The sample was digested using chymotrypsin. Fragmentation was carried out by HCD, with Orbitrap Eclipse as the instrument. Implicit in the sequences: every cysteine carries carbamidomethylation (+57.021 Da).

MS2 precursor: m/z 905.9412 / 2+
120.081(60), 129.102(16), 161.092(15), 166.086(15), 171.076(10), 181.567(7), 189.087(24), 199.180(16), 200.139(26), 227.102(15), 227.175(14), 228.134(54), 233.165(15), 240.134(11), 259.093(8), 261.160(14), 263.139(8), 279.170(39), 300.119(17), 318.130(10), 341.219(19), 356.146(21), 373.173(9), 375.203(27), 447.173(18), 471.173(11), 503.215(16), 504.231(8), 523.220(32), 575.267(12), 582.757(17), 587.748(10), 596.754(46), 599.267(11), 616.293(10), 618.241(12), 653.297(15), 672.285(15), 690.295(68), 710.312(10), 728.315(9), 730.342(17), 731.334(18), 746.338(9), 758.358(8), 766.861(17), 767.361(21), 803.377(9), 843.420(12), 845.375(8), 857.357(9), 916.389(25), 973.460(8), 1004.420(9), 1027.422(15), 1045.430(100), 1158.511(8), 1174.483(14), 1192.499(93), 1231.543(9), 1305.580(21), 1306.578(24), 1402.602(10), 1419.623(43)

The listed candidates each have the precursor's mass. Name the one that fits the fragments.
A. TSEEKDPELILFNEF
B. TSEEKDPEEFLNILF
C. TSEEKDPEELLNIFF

Answer: B
Ion matches (b and y): 7 for A, 17 for B and 10 for C.

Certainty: 99%
Fragment matches: {"1045.430": "b9", "1192.499": "b10", "690.295": "b6", "120.081": "F immonium", "228.134": "int(LN)", "596.754": "b10 2+", "1419.623": "b12", "279.170": "y2", "523.220": "b9 2+", "375.203": "int(FLN)", "200.139": "int(LN-CO)", "916.389": "b8", "189.087": "b2", "1306.578": "b11 iso1", "356.146": "int(PEE)", "1305.580": "b11", "767.361": "b13 2+ iso1", "341.219": "int(LNI)", "447.173": "b4", "766.861": "b13 2+", "300.119": "b3-H2O", "730.342": "int(PEEFLN)", "199.180": "int(IL-CO)", "503.215": "int(PEEF)", "653.297": "b11 2+", "672.285": "b6-H2O", "166.086": "y1", "1027.422": "b9-H2O", "161.092": "a2", "227.102": "int(PE)", "261.160": "y2-H2O", "1174.483": "b10-H2O", "227.175": "int(IL)", "575.267": "b5", "471.173": "int(DPEE)", "710.312": "b12 2+", "1402.602": "b12-NH3", "318.130": "b3", "171.076": "b2-H2O", "587.748": "b10-H2O 2+", "616.293": "int(PEEFL)", "373.173": "int(EKD)", "259.093": "int(EE)"}